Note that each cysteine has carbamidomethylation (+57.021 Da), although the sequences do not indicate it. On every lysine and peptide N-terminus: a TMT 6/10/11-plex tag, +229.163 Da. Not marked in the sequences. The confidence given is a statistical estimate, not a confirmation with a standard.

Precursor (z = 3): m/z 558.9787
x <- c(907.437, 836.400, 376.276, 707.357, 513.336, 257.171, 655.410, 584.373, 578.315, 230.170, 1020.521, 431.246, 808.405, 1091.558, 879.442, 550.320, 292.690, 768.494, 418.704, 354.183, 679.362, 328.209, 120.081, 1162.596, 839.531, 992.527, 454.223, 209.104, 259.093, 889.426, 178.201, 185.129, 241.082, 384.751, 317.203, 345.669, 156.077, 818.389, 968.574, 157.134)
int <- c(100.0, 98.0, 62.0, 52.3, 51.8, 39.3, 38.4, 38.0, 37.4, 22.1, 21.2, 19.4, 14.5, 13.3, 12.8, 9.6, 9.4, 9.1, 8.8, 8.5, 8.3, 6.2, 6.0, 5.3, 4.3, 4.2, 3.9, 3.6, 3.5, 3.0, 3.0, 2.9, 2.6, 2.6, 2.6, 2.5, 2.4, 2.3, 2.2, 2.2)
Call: SNFEEALAAHK
Probability: 99%
Close rivals: none close
PTMs: only the fixed ones
Chemical formula: C69[13C]8H121N17[15N]2O22
Monoisotopic mass: 1673.9143 Da
Error: +0.0 ppm
Share of listed intensity explained: 96%
Bonds covered: 10 of 10
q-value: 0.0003
Taxon: Mus musculus
Neutral mass: 1673.914 Da
Fragment matches:
907.437	b6
836.400	b5
376.276	y1
707.357	b4
513.336	y2
257.171	y2(2+)
655.410	y4
584.373	y3
578.315	b3
230.170	cleaved tag
1020.521	b7
431.246	b2
808.405	a5
1091.558	b8
879.442	a6
550.320	a3
292.690	y3(2+)
768.494	y5
679.362	a4
328.209	y4(2+)
120.081	imm(F)
1162.596	b9
839.531	y6
992.527	a7
209.104	internal-AH
259.093	internal-EE
889.426	b6-H2O
185.129	internal-AL
241.082	internal-EE-H2O
384.751	y5(2+)
317.203	b1
818.389	b5-H2O
968.574	y7
157.134	internal-AL-CO

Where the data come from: Origin (species): Mus musculus. Recorded for this sample: run type: fraction series; material: liver; genotype: Hlcs floxed; time: 24 h fasted; tmt mix: eGFP-injected control and iCre-injected Hlcs liver knockout; fraction: 3. Cleaved with trypsin. The instrument in this experiment was Orbitrap Fusion Lumos; ions were fragmented by HCD.